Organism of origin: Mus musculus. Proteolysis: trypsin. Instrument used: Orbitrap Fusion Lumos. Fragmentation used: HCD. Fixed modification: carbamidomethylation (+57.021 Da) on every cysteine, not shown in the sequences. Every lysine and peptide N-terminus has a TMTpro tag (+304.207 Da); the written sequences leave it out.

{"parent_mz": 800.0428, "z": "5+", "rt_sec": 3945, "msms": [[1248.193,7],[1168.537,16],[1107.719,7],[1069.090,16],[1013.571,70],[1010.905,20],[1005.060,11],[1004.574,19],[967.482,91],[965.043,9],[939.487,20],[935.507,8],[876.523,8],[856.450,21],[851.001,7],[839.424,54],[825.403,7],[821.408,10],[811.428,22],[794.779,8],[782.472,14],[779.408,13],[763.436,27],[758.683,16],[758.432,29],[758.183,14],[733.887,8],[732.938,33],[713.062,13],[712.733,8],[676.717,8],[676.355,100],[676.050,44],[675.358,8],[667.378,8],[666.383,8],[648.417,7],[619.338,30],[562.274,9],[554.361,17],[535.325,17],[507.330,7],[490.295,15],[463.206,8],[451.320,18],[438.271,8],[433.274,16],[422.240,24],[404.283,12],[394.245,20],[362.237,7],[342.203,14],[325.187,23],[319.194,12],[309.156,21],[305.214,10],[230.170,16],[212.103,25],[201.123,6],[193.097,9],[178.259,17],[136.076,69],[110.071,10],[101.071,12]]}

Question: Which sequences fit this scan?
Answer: GAGEGYQPPNIILDIQPGGNHVIEDSHKK, probability 0.99

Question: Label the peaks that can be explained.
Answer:
b5: 676.355
b7: 967.482
y13++: 1013.571
imm Y: 136.076
b6: 839.424
y13+++: 676.050
y7++: 732.938
b4: 619.338
int(PN): 212.103
int(PPNI): 422.240
int(PNI): 325.187
a6: 811.428
int(PPN): 309.156
a7: 939.487
y13-H2O++: 1004.574
y1: 451.320
y4++: 554.361
int(PPNII): 535.325
b2: 433.274
y14-NH3++: 1069.090
b3: 490.295
int(ILD): 342.203
y8++: 782.472
imm Q: 101.071
y13-NH3++: 1005.060
intact tag: 305.214
imm H: 110.071
b6-H2O: 821.408
int(PGGNHV): 562.274
y12++: 965.043
int(PNII): 438.271
int(PGGNH): 463.206
int(PNIILD): 666.383
y16+++: 794.779
y9++: 851.001
y4: 1107.719
b1: 362.237
y17++: 1248.193

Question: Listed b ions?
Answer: b1, b2, b3, b4, b5, b6 and b7.